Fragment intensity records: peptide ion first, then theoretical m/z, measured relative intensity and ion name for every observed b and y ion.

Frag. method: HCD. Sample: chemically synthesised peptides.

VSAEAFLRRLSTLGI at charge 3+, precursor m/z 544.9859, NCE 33
132.102 2 y1
187.108 5 b2
189.123 3 y2
623.885 7 y11^2+
666.375 2 b12^2+
688.406 8 y12^2+
722.917 3 b13^2+
723.925 48 y13^2+
751.428 7 b14^2+
767.441 100 y14^2+

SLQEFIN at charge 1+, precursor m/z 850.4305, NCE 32
133.061 8 y1
201.123 34 b2
246.145 20 y2
329.182 63 b3
393.213 5 y3
458.225 100 b4
605.293 39 b5
718.377 5 b6

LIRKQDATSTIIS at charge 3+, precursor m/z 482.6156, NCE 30
106.050 80 y1
219.134 45 y2
227.175 15 b2
377.732 2 b6^2+
383.277 11 b3
413.251 3 b7^2+
463.775 21 b8^2+
507.291 13 b9^2+
557.814 100 b10^2+
614.356 71 b11^2+
639.430 3 b5
670.898 5 b12^2+
754.457 8 b6
825.494 11 b7
926.542 14 b8
1013.574 5 b9
1114.621 10 b10
1227.706 5 b11

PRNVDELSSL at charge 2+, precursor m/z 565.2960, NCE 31
132.102 28 y1
219.134 54 y2
306.166 10 y3
356.175 16 b6^2+
456.233 10 b8^2+
582.299 30 b5
711.342 100 b6
824.426 66 b7
911.458 43 b8
998.490 17 b9

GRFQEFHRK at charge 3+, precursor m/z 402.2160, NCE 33
147.113 15 y1
214.130 40 b2
220.640 34 y3^2+
245.132 5 b4^2+
294.174 36 y4^2+
303.214 27 y2
361.198 33 b3
440.273 100 y3
489.257 75 b4
496.259 5 y7^2+
587.341 52 y4
618.299 74 b5
716.384 14 y5
765.368 9 b6

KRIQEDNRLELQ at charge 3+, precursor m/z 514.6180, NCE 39
147.076 42 y1
199.647 1 b3^2+
260.160 6 y2
285.203 3 b2
385.711 2 b6^2+
398.287 1 b3
520.783 23 b8^2+
526.346 1 b4
577.325 9 b9^2+
641.847 100 b10^2+
655.389 3 b5
658.388 1 y5
698.389 11 b11^2+
770.416 17 b6
772.431 2 y6
884.458 2 b7
887.458 2 y7

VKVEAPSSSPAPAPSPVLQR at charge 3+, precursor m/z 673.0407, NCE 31
175.119 3 y1
228.171 4 b2
303.178 2 y2
306.695 18 y5^2+
327.239 2 b3
350.211 2 y6^2+
356.205 1 b7^2+
398.737 48 y7^2+
416.262 4 y3
443.237 2 b9^2+
482.782 21 y9^2+
491.764 2 b10^2+
515.330 2 y4
566.827 3 y11^2+
575.809 3 b12^2+
611.327 1 b13^2+
612.383 35 y5
699.415 11 y6
711.404 2 b7
781.420 2 y16^2+
796.468 100 y7
867.505 18 y8
885.468 18 b9
964.557 55 y9
982.520 3 b10
1035.595 8 y10
1053.557 28 b11
1132.647 4 y11
1221.647 6 b13

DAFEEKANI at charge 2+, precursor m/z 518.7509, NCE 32
132.102 30 y1
187.071 66 b2
246.145 9 y2
317.182 4 y3
334.140 19 b3
360.664 9 b6^2+
425.719 24 y7^2+
445.277 40 y4
463.182 6 b4
574.320 90 y5
592.225 7 b5
703.362 100 y6
720.320 37 b6
791.357 21 b7
850.430 46 y7
905.400 15 b8